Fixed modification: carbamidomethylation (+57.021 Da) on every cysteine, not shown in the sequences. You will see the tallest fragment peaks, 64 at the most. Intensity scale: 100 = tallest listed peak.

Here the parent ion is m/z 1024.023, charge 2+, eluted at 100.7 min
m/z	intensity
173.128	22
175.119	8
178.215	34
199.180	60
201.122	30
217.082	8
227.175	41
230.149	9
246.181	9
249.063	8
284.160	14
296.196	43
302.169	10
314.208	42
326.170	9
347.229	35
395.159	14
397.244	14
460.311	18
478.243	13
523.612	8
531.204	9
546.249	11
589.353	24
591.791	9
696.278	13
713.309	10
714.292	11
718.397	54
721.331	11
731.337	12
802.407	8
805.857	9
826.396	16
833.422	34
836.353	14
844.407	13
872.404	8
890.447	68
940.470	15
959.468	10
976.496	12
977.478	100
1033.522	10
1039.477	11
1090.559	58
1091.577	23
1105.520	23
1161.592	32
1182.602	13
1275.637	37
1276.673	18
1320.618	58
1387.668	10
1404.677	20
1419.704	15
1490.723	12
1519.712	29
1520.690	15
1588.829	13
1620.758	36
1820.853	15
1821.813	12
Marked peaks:
- IS-28 internal, 173.128
- a2, 199.180
- IS internal, 201.122
- TD internal, 217.082
- b2, 227.175
- y2, 246.181
- SLT-18 internal, 284.160
- b3-18, 296.196
- SLT internal, 302.169
- b3, 314.208
- y3, 347.229
- y4, 460.311
- y5, 589.353
- y6, 718.397
- y7, 833.422
- y8, 890.447
- b9-17, 940.470
- y9-18, 959.468
- y9, 977.478
- y10, 1090.559
- y11, 1161.592
- y12, 1275.637
- y13-17, 1387.668
- y13, 1404.677
- y14, 1519.712
- y15, 1620.758
- y17, 1820.853
Likeliest peptide: LISLTDENALSGN[+0.9840]EELTVK
Match confidence: 0.99
PTMs: deamidation on N13
Molecular formula: C87H147N21O35
Matched intensity: 63%
Bond coverage: 16 of 18
Protein match: Endoplasmin (HSP90B1, P14625)
Protein positions: 117-135
Protein's organism: Homo sapiens
Observed mass: 2046.031 Da
Order taken from the database: V18-K19

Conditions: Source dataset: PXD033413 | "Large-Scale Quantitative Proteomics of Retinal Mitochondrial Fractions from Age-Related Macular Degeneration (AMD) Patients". The origin of the sample is Homo sapiens. Experimental condition: material: retinal pigment epithelium, organelle-enriched fraction; clinical group: early AMD (Minnesota Grading System stage 2). Enzyme used for proteolysis: trypsin. Note that the instrument was Orbitrap Fusion Lumos.